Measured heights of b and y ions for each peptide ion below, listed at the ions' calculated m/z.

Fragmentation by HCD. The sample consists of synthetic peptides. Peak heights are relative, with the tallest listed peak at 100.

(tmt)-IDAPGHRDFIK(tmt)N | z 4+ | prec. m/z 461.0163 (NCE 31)
1) 133.061 / 29 [y1]
2) 343.254 / 8 [b1]
3) 364.531 / 18 [b8(3+)]
4) 386.891 / 7 [y7(3+)]
5) 413.554 / 17 [b9(3+)]
6) 438.249 / 37 [y9(3+)]
7) 451.249 / 3 [b10(3+)]
8) 458.281 / 100 [b2]
9) 461.928 / 13 [y10(3+)]
10) 488.780 / 2 [b7(2+)]
11) 490.319 / 63 [y2]
12) 511.303 / 7 [y6(2+)]
13) 529.318 / 62 [b3]
14) 546.293 / 29 [b8(2+)]
15) 570.335 / 90 [b11(3+)]
16) 579.833 / 20 [y7(2+)]
17) 603.403 / 2 [y3]
18) 608.343 / 50 [y8(2+)]
19) 619.828 / 55 [b9(2+)]
20) 626.371 / 4 [b4]
21) 656.870 / 26 [y9(2+)]
22) 676.370 / 3 [b10(2+)]
23) 683.393 / 5 [b5]
24) 750.471 / 2 [y4]

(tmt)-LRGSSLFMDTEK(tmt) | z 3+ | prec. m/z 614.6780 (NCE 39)
1) 250.181 / 8 [b2(2+)]
2) 303.687 / 3 [y3(2+)]
3) 343.254 / 40 [b1]
4) 365.724 / 27 [b5(2+)]
5) 376.276 / 81 [y1]
6) 422.266 / 38 [b6(2+)]
7) 495.800 / 57 [b7(2+)]
8) 499.355 / 4 [b2]
9) 505.318 / 48 [y2]
10) 561.321 / 22 [b8(2+)]
11) 606.366 / 88 [y3]
12) 618.834 / 100 [b9(2+)]
13) 669.358 / 11 [b10(2+)]
14) 721.393 / 82 [y4]
15) 730.441 / 10 [b5]
16) 733.879 / 7 [b11(2+)]
17) 852.433 / 38 [y5]
18) 990.593 / 24 [b7]
19) 999.502 / 12 [y6]
20) 1121.634 / 4 [b8]
21) 1236.661 / 9 [b9]

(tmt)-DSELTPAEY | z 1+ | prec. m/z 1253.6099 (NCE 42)
1) 182.081 / 2 [y1]
2) 345.197 / 32 [b1]
3) 432.229 / 32 [b2]
4) 561.272 / 100 [b3]
5) 674.356 / 17 [b4]
6) 775.404 / 3 [b5]

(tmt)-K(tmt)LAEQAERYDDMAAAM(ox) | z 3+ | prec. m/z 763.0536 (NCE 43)
1) 166.053 / 100 [y1]
2) 237.090 / 34 [y2]
3) 294.218 / 15 [b1(2+)]
4) 308.127 / 2 [y3]
5) 350.760 / 10 [b2(2+)]
6) 386.278 / 13 [b3(2+)]
7) 450.800 / 22 [b4(2+)]
8) 514.829 / 21 [b5(2+)]
9) 550.347 / 18 [b6(2+)]
10) 587.428 / 19 [b1]
11) 614.869 / 17 [b7(2+)]
12) 692.919 / 4 [b8(2+)]
13) 700.512 / 5 [b2]
14) 771.549 / 5 [b3]
15) 774.451 / 3 [b9(2+)]
16) 831.964 / 18 [b10(2+)]
17) 889.478 / 56 [b11(2+)]
18) 900.592 / 8 [b4]
19) 954.998 / 12 [b12(2+)]
20) 990.517 / 6 [b13(2+)]
21) 1026.035 / 3 [b14(2+)]
22) 1028.651 / 5 [b5]
23) 1099.688 / 2 [b6]
24) 1228.730 / 3 [b7]

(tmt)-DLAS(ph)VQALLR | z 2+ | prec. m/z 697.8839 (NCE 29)
1) 175.119 / 91 [y1]
2) 288.203 / 26 [y2]
3) 345.197 / 89 [b1]
4) 401.287 / 24 [y3]
5) 458.281 / 39 [b2]
6) 529.318 / 44 [b3]
7) 600.383 / 46 [y5]
8) 699.451 / 100 [y6]
9) 866.450 / 12 [y7]
10) 923.444 / 16 [b6]
11) 994.481 / 11 [b7]
12) 1050.571 / 19 [y9]
13) 1107.565 / 16 [b8]

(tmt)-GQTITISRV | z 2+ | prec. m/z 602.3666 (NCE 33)
1) 118.086 / 3 [y1]
2) 274.187 / 5 [y2]
3) 287.192 / 18 [b1]
4) 361.219 / 8 [y3]
5) 415.250 / 16 [b2]
6) 474.303 / 5 [y4]
7) 516.298 / 20 [b3]
8) 543.827 / 100 [b8(2+)]
9) 575.351 / 10 [y5]
10) 629.382 / 30 [b4]
11) 688.435 / 6 [y6]
12) 730.430 / 29 [b5]
13) 789.483 / 9 [y7]
14) 843.514 / 14 [b6]
15) 917.541 / 5 [y8]
16) 930.546 / 9 [b7]

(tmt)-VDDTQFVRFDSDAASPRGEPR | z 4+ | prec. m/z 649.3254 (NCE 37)
1) 175.119 / 26 [y1]
2) 272.172 / 100 [y2]
3) 329.239 / 4 [b1]
4) 356.198 / 2 [y6(2+)]
5) 444.266 / 8 [b2]
6) 458.236 / 5 [y4]
7) 470.752 / 28 [y9(2+)]
8) 559.292 / 20 [b3]
9) 571.781 / 7 [y11(2+)]
10) 595.822 / 3 [b8(2+)]
11) 629.295 / 3 [y12(2+)]
12) 660.340 / 4 [b4]
13) 679.336 / 7 [y18(3+)]
14) 702.829 / 4 [y13(2+)]
15) 713.022 / 2 [b17(3+)]
16) 717.679 / 2 [y19(3+)]
17) 726.870 / 7 [b10(2+)]
18) 732.029 / 2 [b18(3+)]
19) 770.386 / 2 [b11(2+)]
20) 775.043 / 23 [b19(3+)]
21) 788.399 / 8 [b5]
22) 827.899 / 23 [b12(2+)]
23) 863.418 / 5 [b13(2+)]
24) 898.936 / 3 [b14(2+)]
25) 935.467 / 2 [b6]
26) 942.452 / 1 [b15(2+)]
27) 1034.536 / 1 [b7]

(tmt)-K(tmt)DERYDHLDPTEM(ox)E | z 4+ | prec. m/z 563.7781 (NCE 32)
1) 148.060 / 9 [y1]
2) 295.096 / 12 [y2]
3) 351.731 / 8 [b2(2+)]
4) 422.568 / 28 [b6(3+)]
5) 468.254 / 5 [b7(3+)]
6) 505.949 / 4 [b8(3+)]
7) 544.291 / 100 [b9(3+)]
8) 576.642 / 8 [b10(3+)]
9) 610.325 / 12 [b11(3+)]
10) 633.348 / 10 [b6(2+)]
11) 653.339 / 16 [b12(3+)]
12) 701.878 / 5 [b7(2+)]
13) 702.351 / 3 [b13(3+)]
14) 702.455 / 2 [b2]
15) 758.420 / 4 [b8(2+)]
16) 815.933 / 18 [b9(2+)]

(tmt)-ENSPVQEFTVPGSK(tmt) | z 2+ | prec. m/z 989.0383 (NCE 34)
1) 359.213 / 8 [b1]
2) 376.276 / 11 [y1]
3) 463.308 / 4 [y2]
4) 473.256 / 9 [b2]
5) 520.329 / 2 [y3]
6) 560.288 / 18 [b3]
7) 617.382 / 100 [y4]
8) 716.450 / 8 [y5]
9) 756.409 / 9 [b5]
10) 817.498 / 6 [y6]
11) 884.468 / 8 [b6]
12) 964.567 / 6 [y7]
13) 1013.510 / 9 [b7]
14) 1093.609 / 3 [y8]
15) 1160.578 / 4 [b8]
16) 1221.668 / 2 [y9]
17) 1261.626 / 7 [b9]
18) 1360.695 / 8 [b10]
19) 1417.789 / 3 [y11]

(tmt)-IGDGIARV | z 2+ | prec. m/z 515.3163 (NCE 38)
1) 118.086 / 8 [y1]
2) 274.187 / 7 [y2]
3) 343.254 / 44 [b1]
4) 345.224 / 7 [y3]
5) 400.276 / 10 [b2]
6) 456.777 / 78 [b7(2+)]
7) 458.309 / 2 [y4]
8) 572.324 / 100 [b4]
9) 630.357 / 5 [y6]
10) 685.408 / 96 [b5]
11) 687.378 / 59 [y7]
12) 756.445 / 51 [b6]

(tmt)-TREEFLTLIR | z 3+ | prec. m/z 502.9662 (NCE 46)
1) 175.119 / 100 [y1]
2) 244.163 / 16 [b2(2+)]
3) 288.203 / 14 [y2]
4) 308.684 / 8 [b3(2+)]
5) 331.218 / 13 [b1]
6) 373.206 / 49 [b4(2+)]
7) 401.287 / 15 [y3]
8) 446.740 / 29 [b5(2+)]
9) 487.319 / 2 [b2]
10) 502.335 / 43 [y4]
11) 503.282 / 21 [b6(2+)]
12) 553.806 / 11 [b7(2+)]
13) 588.840 / 2 [y9(2+)]
14) 610.348 / 2 [b8(2+)]
15) 615.419 / 23 [y5]
16) 745.404 / 9 [b4]
17) 762.487 / 16 [y6]
18) 891.530 / 8 [y7]
19) 892.473 / 11 [b5]
20) 1005.557 / 5 [b6]
21) 1020.572 / 10 [y8]
22) 1106.604 / 3 [b7]

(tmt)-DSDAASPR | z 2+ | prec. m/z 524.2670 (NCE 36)
1) 175.119 / 100 [y1]
2) 272.172 / 16 [y2]
3) 345.197 / 17 [b1]
4) 501.278 / 93 [y5]
5) 547.256 / 90 [b3]
6) 618.293 / 43 [b4]
7) 689.330 / 34 [b5]
8) 703.337 / 60 [y7]
9) 776.362 / 65 [b6]
10) 873.415 / 17 [b7]

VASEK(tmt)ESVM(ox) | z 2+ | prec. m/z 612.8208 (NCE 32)
1) 166.053 / 100 [y1]
2) 171.113 / 22 [b2]
3) 258.145 / 5 [b3]
4) 265.122 / 36 [y2]
5) 352.154 / 9 [y3]
6) 372.726 / 2 [b5(2+)]
7) 437.248 / 3 [b6(2+)]
8) 480.764 / 8 [b7(2+)]
9) 481.196 / 3 [y4]
10) 484.252 / 1 [y6(2+)]
11) 527.768 / 17 [y7(2+)]
12) 530.298 / 3 [b8(2+)]
13) 563.287 / 11 [y8(2+)]
14) 744.445 / 28 [b5]
15) 838.454 / 17 [y5]
16) 873.488 / 45 [b6]
17) 960.520 / 57 [b7]
18) 967.497 / 9 [y6]
19) 1054.529 / 34 [y7]
20) 1059.588 / 38 [b8]
21) 1125.566 / 6 [y8]